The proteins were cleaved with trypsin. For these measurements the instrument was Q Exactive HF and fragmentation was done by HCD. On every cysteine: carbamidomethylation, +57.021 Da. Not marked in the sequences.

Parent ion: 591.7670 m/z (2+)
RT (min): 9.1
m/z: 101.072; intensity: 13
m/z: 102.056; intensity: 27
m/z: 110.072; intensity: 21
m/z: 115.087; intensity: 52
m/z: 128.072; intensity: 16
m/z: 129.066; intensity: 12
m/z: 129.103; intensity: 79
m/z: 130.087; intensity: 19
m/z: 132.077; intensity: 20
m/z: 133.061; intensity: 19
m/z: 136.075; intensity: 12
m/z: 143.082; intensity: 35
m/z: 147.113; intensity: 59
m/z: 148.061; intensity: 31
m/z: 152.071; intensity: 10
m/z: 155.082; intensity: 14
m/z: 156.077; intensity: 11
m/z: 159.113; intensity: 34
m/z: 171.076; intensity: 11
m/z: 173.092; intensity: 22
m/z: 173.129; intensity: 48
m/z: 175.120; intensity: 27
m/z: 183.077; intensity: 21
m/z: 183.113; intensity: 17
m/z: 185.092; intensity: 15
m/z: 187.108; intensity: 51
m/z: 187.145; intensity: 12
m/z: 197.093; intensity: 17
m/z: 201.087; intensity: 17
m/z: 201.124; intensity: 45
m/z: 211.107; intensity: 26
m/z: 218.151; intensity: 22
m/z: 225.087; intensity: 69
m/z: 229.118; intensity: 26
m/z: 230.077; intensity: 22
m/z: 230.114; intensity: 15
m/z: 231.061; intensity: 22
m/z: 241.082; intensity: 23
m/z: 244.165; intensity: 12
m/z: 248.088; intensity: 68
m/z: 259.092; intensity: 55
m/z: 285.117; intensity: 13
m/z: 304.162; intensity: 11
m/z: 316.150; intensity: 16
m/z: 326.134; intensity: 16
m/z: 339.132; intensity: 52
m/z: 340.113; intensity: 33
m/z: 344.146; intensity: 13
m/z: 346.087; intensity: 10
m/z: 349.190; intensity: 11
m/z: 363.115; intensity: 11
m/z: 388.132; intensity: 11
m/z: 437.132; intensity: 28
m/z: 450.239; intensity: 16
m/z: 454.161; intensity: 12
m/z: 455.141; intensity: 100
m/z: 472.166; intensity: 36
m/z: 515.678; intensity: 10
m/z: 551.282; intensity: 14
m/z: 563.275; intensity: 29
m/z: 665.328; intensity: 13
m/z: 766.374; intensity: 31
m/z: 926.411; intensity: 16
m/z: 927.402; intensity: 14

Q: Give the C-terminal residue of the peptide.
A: Residue: lysine (K).

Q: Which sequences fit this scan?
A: {"AANCTNTTMAK": 0.99}

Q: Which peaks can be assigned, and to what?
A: 147.11 y1; 218.15 y2; 349.19 y3; 450.24 y4; 551.28 y5; 665.33 y6; 766.37 y7; 926.41 y8; 143.08 b2; 129.10 y1-H2O; 130.09 y1-NH3; 201.12 y2-NH3; 115.09 a2

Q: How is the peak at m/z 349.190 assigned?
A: m/z 349.190: y3, the last 3 residues (MAK), charge 1+.

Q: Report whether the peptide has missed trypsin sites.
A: No, none.

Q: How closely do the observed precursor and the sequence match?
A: Calc. m/z 591.7657, error +2.2 ppm.